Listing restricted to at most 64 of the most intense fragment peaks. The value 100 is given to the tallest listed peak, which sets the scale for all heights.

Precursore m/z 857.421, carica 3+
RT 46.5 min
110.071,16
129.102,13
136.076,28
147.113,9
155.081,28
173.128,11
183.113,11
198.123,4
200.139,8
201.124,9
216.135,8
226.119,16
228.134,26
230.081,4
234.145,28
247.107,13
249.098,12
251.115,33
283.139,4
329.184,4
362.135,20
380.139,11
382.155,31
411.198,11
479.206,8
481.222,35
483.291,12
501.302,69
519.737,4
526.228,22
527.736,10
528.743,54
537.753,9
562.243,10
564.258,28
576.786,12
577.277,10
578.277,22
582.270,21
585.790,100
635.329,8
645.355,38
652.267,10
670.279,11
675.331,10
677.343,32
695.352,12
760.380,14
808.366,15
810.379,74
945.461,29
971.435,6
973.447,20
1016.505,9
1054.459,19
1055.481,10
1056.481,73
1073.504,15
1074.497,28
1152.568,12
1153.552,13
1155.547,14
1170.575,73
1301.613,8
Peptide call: (ac)-AHMVTLDYTVQVPGAGQDGSPGLSK
Match probability: 0.99
Formula: C111H176N30O38S
Explained intensity: 85%
Bond coverage: 17 of 24
Source protein: Glycine N-methyltransferase (GNMT, Q14749)
Measured neutral mass: 2569.241 Da
Residues the ladder does not order: A1-H2, V10-Q11, P13-G14, G16-Q17, G19-S20, P21-L23
Annotation:
110.071,16 [imm. H]
129.102,13 [y1-H2O]
136.076,28 [imm. Y]
147.113,9 [y1]
155.081,28 [internal PG]
173.128,11 [internal VT-CO]
183.113,11 [internal VT-H2O]
198.123,4 [none]
200.139,8 [internal VQ-CO]
201.124,9 [internal VT]
216.135,8 [y2-H2O]
226.119,16 [internal PGA]
228.134,26 [internal VQ]
230.081,4 [none]
234.145,28 [y2]
247.107,13 [none]
249.098,12 [none]
251.115,33 [b2]
283.139,4 [internal PGAG]
329.184,4 [internal TVQ]
362.135,20 [none]
380.139,11 [none]
382.155,31 [b3]
411.198,11 [internal PGAGQ]
479.206,8 [none]
481.222,35 [b4]
483.291,12 [y5-H2O]
501.302,69 [y5]
519.737,4 [none]
526.228,22 [internal PGAGQD]
527.736,10 [none]
528.743,54 [b9-H2O²⁺]
537.753,9 [b9²⁺]
562.243,10 [none]
564.258,28 [b5-H2O]
576.786,12 [y13-H2O²⁺]
577.277,10 [y13-NH3²⁺]
578.277,22 [b10-H2O²⁺]
582.270,21 [b5]
585.790,100 [y13²⁺]
635.329,8 [y14²⁺]
645.355,38 [y7]
652.267,10 [none]
670.279,11 [none]
675.331,10 [none]
677.343,32 [b6-H2O]
695.352,12 [b6]
760.380,14 [y8]
808.366,15 [none]
810.379,74 [b7]
945.461,29 [y10]
971.435,6 [none]
973.447,20 [b8]
1016.505,9 [y11]
1054.459,19 [none]
1055.481,10 [none]
1056.481,73 [b9-H2O]
1073.504,15 [none]
1074.497,28 [b9]
1152.568,12 [y13-H2O]
1153.552,13 [y13-NH3]
1155.547,14 [b10-H2O]
1170.575,73 [y13]
1301.613,8 [b11]

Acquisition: In terms of species, the sample is from Homo sapiens. Digestion: trypsin. Method used for fragmentation: HCD.